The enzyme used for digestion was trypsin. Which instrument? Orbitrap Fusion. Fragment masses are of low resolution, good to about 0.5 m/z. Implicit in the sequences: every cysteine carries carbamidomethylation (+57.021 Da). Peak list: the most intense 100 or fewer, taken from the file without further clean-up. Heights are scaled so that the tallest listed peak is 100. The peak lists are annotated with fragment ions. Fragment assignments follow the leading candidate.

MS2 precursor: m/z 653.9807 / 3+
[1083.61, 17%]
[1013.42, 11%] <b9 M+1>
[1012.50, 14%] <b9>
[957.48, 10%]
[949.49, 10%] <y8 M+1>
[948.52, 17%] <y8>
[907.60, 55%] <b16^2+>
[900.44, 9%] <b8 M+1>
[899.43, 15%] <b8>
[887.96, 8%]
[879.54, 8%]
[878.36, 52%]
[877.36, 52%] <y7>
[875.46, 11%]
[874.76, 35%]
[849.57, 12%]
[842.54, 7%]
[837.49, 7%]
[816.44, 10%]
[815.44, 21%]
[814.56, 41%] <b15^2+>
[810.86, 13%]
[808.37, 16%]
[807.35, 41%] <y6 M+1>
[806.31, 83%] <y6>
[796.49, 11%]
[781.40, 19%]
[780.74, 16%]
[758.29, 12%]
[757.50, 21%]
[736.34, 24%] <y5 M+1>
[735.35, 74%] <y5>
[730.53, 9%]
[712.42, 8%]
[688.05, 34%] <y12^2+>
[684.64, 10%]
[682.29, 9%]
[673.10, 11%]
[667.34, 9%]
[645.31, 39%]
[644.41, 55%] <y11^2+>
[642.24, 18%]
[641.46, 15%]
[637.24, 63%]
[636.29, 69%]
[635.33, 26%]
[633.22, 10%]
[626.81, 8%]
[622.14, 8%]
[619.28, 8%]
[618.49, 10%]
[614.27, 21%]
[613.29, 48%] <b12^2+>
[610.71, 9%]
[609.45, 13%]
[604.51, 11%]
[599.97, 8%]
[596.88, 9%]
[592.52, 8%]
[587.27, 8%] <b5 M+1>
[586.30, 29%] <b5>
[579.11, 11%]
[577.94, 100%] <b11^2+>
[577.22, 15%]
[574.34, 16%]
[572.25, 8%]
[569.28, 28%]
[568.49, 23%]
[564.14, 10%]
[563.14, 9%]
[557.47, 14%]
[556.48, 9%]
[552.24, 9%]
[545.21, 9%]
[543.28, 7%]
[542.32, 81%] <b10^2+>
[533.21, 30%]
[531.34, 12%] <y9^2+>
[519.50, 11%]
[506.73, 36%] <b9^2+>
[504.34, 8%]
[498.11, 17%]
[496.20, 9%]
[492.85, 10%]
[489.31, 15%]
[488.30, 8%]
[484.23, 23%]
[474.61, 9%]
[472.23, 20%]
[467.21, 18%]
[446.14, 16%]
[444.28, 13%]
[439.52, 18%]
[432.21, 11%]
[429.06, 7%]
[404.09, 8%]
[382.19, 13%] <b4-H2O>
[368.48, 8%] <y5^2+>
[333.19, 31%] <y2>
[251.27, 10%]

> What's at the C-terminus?
It is lysine (K).

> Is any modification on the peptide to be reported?
The answer is no.

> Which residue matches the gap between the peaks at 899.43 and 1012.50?
The step is 113.07; leucine or isoleucine (L/I) has residue mass 113.08 and matches it.

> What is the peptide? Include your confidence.
EAAQWSPELAAACEIWK 99%

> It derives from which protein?
Ribulose bisphosphate carboxylase large chain (rbcL, A0A097A054), residues 447 to 463; the same sequence is also encoded elsewhere (other genes: 4).

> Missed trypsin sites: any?
No missed cleavages.

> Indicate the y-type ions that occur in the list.
y2, y5, y6, y7, y8, y9, y11 and y12.